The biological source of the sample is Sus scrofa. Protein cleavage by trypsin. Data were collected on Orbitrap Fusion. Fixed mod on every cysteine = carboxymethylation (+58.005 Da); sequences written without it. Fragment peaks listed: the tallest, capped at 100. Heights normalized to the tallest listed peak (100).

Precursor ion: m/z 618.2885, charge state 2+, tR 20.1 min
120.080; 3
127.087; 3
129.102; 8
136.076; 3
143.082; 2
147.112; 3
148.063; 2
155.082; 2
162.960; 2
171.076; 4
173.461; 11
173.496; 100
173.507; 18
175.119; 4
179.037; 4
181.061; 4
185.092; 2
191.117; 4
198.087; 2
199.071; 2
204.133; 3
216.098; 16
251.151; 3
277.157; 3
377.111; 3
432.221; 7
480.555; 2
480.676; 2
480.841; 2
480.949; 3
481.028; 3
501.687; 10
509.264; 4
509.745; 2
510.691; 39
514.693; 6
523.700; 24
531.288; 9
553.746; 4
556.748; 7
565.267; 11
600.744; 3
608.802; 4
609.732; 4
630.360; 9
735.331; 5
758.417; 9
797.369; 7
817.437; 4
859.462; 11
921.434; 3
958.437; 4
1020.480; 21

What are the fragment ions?
y8 1020.480, b2 216.098, y7 859.462, y5 630.360, y4 531.288, y6 758.417, y3 432.221, y1 175.119, b3 377.111, b2-18 198.087, b2-17 199.071

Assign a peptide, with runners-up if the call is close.
SQCTQVVQER - 0.99

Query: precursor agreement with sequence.
Taking 618.2879 as the calculated m/z, the error equals +1.0 ppm.